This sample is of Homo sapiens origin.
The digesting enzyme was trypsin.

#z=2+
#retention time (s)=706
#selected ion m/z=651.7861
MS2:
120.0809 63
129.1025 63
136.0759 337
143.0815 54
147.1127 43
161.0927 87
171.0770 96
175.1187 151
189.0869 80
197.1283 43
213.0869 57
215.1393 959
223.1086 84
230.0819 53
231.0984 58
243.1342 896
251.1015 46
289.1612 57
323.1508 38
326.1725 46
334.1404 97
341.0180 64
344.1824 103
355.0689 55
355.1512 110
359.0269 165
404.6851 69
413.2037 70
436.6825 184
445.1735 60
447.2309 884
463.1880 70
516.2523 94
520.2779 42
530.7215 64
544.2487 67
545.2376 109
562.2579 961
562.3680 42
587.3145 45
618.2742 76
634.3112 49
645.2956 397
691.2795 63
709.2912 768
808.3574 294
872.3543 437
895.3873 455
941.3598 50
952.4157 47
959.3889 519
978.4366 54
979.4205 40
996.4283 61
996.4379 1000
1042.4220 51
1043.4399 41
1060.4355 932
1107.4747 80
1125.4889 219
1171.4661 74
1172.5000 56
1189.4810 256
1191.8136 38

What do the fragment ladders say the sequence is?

Precursor m/z 651.7861 at 2+ works out to 1301.558 Da neutral mass.

y series, C-terminal end first, starting from the mass of water plus a proton (19.018):
y1 175.1187: +156.1009 = R
y2 289.1612: +114.0425 = N
y4 447.2309: +158.0697 = a gap consistent with A + S, or G + T
y5 562.2579: +115.0270 = D
y6 709.2912: +147.0333 = M(+15.99)
y7 872.3543: +163.0631 = Y
y8 959.3889: +87.0346 = S
y9 1060.4355: +101.0466 = T
y10 1189.4810: +129.0455 = E
Step from the final y ion to the whole peptide (MH+): 113.08 = L/I

b series, reading in from the N-terminus, initial value a proton (1.007):
b2 243.1342: +242.1269 = a gap consistent with E + L/I, or K + N
b3 344.1824: +101.0482 = T

What the steps support is LETSYM(ox)D{158.0697}NR; they leave the rest open. L stands for leucine or isoleucine, which have the same mass.

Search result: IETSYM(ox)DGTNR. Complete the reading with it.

158.0697 Da is GT, whose residues add up to 158.069.
The whole peptide comes to 1301.556 Da, against 1301.558 measured.

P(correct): 0.99
Peak annotations: [(136.08, "imm(Y)"), (161.09, "internal-TS-CO"), (171.08, "internal-TS-H2O"), (175.12, "y1+"), (189.09, "internal-TS"), (213.09, "internal-ET-H2O"), (215.14, "a2+"), (223.11, "internal-SY-CO"), (231.10, "internal-ET"), (243.13, "b2+"), (251.10, "internal-SY"), (289.16, "y2+"), (323.15, "y6-CH4SO++"), (326.17, "b3-H2O+"), (344.18, "b3+"), (355.15, "y6++"), (404.69, "y7-CH4SO++"), (413.20, "b4-H2O+"), (436.68, "y7++"), (447.23, "y4+"), (530.72, "y9++"), (544.25, "y5-H2O+"), (562.26, "y5+"), (645.30, "y6-CH4SO+"), (691.28, "y6-H2O+"), (709.29, "y6+"), (808.36, "y7-CH4SO+"), (872.35, "y7+"), (895.39, "y8-CH4SO+"), (959.39, "y8+"), (996.44, "y9-CH4SO+"), (1042.42, "y9-H2O+"), (1060.44, "y9+"), (1171.47, "y10-H2O+"), (1189.48, "y10+")]